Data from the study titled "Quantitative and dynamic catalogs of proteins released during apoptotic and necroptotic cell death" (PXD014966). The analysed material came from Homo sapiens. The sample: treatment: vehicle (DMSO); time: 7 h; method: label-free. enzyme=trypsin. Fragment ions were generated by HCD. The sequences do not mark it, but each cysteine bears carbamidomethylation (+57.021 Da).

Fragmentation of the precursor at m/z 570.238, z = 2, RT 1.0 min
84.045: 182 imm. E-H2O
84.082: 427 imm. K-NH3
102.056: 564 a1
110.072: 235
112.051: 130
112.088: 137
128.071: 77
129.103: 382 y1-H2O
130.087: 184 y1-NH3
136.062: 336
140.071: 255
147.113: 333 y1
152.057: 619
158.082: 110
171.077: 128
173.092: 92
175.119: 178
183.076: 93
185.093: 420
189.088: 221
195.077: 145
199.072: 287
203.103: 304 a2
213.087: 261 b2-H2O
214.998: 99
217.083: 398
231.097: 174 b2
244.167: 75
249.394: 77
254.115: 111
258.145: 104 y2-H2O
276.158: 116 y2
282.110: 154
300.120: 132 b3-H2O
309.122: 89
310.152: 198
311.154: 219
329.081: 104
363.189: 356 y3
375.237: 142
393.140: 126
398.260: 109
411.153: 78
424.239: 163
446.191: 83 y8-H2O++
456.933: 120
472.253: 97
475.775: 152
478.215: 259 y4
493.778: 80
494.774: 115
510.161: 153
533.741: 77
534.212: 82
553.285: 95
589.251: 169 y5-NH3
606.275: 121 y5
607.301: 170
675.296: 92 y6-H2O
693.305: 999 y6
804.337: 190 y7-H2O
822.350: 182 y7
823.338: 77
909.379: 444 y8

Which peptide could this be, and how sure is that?
ETSESQDSEK
Assignment confidence: 0.99
Next best: -

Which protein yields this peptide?
Small ribosomal subunit protein mS31 (MRPS31, Q92665), residues 83 to 92.

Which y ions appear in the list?
y1, y2, y3, y4, y5, y6, y7 and y8.

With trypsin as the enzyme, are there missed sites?
Count: 0.

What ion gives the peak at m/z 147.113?
You are looking at y1 at m/z 147.113, which corresponds to the last residue (K), charge 1+.